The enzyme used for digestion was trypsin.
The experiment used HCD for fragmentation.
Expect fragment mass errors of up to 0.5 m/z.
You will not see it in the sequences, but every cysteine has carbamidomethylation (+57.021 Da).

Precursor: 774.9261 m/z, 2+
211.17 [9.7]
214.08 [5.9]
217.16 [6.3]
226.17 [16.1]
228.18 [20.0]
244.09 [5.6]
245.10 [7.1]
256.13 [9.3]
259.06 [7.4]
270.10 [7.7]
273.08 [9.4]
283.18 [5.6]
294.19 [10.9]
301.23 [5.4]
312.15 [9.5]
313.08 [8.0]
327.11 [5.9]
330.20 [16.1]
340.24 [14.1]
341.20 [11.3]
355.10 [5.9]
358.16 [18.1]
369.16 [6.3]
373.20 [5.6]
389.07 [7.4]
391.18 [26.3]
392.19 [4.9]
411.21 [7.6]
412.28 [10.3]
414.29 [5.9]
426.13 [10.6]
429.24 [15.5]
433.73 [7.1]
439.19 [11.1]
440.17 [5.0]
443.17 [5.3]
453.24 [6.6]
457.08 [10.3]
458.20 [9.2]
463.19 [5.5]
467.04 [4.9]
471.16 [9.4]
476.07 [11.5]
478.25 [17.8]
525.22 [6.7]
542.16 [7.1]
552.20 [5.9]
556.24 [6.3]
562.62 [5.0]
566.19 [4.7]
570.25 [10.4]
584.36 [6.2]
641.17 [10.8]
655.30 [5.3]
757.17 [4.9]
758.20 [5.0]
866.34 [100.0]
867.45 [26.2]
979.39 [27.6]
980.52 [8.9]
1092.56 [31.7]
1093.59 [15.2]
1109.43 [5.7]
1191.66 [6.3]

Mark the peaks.
y2 at 294.19, y3 at 391.18, y4 at 478.25, y5 at 641.17, y7 at 866.34, y7^2 at 433.73, y8 at 979.39, y9 at 1092.56, y10 at 1191.66, b3 at 244.09, b4 at 301.23, b5 at 358.16, b6 at 457.08, b7 at 570.25, y3-18 at 373.20, b3-18 at 226.17, b4-18 at 283.18, b5-18 at 340.24, b6-18 at 439.19, b7-18 at 552.20, a4 at 273.08, a5 at 330.20, a6 at 429.24, y3 iso1 at 392.19, y7 iso1 at 867.45, y8 iso1 at 980.52, y9 iso1 at 1093.59

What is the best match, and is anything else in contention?
  VGSGGVLLPQYSPFK [0.99]

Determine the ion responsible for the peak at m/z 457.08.
m/z 457.08 is labelled b6, which refers to the first 6 residues (VGSGGV), charge 1+.